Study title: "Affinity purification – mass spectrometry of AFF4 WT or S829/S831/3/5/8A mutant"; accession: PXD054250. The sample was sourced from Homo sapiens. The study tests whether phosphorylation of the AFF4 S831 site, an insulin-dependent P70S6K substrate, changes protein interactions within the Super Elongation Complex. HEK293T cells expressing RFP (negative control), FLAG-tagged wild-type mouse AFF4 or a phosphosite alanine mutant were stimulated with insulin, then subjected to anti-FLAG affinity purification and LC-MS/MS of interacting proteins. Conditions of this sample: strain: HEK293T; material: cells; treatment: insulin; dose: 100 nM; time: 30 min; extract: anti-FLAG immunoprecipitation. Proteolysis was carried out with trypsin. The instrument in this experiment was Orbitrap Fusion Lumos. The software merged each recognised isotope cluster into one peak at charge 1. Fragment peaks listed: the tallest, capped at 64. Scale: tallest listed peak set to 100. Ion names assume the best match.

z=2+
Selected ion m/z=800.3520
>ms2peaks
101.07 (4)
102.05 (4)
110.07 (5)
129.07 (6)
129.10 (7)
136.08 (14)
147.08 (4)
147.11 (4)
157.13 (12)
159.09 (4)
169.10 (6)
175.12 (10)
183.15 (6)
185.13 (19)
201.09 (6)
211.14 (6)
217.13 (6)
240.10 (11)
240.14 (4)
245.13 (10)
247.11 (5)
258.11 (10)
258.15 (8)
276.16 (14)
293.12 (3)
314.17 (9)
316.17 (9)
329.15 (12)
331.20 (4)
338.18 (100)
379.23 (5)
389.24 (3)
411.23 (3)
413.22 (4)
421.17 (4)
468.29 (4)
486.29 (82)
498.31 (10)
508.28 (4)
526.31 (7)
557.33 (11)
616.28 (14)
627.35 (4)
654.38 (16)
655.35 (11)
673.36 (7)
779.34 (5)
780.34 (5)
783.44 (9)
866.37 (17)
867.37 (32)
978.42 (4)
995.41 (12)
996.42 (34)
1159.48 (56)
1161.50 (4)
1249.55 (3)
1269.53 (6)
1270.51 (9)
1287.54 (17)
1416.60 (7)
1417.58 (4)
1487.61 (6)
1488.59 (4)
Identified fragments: 175.12 is y_1, 338.18 is y_2, 616.28 is y_4, 779.34 is y_5, 866.37 is y_6, 995.41 is y_7, 185.13 is b_2, 314.17 is b_3, 157.13 is a_2, 329.15 is internal AEQ, 421.17 is internal EQY, 101.07 is Imm-Q, 102.05 is Imm-E, 136.08 is Imm-Y
First choice: IAEQYESYYDYR, 0.99
Elemental formula: C73H98N16O25 | Error: +0.3 ppm | Explained intensity: 32% | Backbone bonds with an ion: 8 of 11 | Protein: Dedicator of cytokinesis protein 4 (DOCK4, Q8N1I0) | Position in protein: 1279-1290 | Organism: Homo sapiens | Precursor neutral mass: 1598.689 Da | Order not fixed by the main ion series: I1-A2, Q4-Y5, Y9-D10